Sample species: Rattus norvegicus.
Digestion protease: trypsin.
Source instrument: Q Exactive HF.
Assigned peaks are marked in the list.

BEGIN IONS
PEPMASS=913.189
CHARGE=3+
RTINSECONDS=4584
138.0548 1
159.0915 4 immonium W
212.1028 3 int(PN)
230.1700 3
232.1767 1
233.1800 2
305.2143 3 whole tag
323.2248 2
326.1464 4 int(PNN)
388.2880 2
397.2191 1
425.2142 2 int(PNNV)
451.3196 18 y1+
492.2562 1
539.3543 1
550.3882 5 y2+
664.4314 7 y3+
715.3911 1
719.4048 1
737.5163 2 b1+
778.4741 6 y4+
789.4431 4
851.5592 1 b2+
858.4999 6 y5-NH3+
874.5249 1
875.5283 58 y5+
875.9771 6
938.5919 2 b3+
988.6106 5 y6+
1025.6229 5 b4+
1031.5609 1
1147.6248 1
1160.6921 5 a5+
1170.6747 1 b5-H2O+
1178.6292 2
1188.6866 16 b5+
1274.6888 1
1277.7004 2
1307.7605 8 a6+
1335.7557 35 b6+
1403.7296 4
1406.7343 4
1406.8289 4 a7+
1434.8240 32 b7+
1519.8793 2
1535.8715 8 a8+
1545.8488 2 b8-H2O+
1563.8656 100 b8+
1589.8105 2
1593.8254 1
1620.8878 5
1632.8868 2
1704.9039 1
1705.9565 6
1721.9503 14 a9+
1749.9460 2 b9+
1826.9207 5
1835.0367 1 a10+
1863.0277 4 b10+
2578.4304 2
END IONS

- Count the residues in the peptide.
  Length: 15 residues.

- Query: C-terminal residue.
  Lysine, K.

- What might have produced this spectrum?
  1. [TMTpro]-K[TMTpro]NSSYFVEWIPNNVK[TMTpro] (0.99)